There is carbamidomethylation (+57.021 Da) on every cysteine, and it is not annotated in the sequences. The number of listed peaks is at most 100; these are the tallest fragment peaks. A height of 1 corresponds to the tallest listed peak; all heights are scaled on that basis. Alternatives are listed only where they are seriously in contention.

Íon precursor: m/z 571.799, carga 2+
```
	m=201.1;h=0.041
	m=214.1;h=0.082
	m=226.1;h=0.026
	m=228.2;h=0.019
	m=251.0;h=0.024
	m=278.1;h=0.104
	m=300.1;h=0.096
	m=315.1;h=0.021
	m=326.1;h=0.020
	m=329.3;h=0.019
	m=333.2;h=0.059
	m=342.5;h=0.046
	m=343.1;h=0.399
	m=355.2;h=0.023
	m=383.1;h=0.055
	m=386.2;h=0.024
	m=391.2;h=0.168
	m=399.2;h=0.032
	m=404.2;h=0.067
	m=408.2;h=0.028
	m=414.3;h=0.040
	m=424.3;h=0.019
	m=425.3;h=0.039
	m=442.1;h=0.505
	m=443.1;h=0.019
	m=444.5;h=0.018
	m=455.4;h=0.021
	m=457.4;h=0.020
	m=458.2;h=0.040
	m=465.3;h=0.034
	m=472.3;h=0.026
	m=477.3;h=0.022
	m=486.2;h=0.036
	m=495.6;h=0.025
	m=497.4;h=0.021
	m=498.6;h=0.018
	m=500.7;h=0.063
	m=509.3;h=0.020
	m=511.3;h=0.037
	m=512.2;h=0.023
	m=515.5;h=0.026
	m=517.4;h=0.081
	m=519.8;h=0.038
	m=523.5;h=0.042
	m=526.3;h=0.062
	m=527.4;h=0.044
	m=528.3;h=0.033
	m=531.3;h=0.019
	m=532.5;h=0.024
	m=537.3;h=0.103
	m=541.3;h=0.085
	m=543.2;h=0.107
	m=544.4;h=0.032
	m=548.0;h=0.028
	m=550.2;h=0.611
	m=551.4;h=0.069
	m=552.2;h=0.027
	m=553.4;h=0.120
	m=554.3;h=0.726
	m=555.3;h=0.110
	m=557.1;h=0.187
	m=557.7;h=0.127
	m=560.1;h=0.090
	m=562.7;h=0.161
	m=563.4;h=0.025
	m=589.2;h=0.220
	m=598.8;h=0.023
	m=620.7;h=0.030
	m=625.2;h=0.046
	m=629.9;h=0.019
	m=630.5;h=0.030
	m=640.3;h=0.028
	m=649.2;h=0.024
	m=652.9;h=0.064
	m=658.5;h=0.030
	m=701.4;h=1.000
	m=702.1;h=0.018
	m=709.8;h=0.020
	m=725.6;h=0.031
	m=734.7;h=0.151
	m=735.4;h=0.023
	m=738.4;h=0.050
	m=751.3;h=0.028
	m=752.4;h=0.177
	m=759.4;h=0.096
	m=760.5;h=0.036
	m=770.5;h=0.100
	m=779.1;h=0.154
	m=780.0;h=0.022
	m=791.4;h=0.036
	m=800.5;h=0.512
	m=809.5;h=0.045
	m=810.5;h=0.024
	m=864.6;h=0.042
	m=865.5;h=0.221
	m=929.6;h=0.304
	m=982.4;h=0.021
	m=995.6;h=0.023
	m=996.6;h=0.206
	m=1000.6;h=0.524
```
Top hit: [+43.0058]-VAEVFYIMK
How sure: 90%
PTMs: carbamylation on the N-terminus; Theoretical neutral mass: 1141.5842 Da; Share of listed intensity explained: 57%; From protein: Response regulator aspartate phosphatase B (rapB, P70962); Protein positions: 146-154; Protein's organism: Bacillus subtilis; Precursor neutral mass: 1141.583 Da; Order not shown by the fragments: none
Peak annotations: b2 at 214.1, y2 at 278.1, a3 at 315.1, b3 at 343.1, y3 at 391.2, b4-H2O at 424.3, b4 at 442.1, b4+i at 443.1, y4-NH3 at 537.3, y4 at 554.3, y4+i at 555.3, precursor-H2O(2+) at 562.7, b5 at 589.2, y5 at 701.4, b6 at 752.4, y6 at 800.5, b7 at 865.5, y7 at 929.6, y8-H2O at 982.4, b8 at 996.6, y8 at 1000.6

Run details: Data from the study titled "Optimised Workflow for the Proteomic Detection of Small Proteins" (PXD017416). The sample comes from Bacillus subtilis subsp. subtilis str. 168. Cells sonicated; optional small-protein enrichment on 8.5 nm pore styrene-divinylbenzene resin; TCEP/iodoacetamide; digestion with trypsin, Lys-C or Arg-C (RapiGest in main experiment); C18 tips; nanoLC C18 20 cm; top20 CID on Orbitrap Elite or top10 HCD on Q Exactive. Conditions of this sample: strain: 168 trp+; material: cells; extract: Lys-C digest; method: LTQ Orbitrap Elite, CID. The proteins had been digested by trypsin. MS/MS fragmentation: CID. Low-resolution MS/MS; allow 0.5 m/z on fragment masses.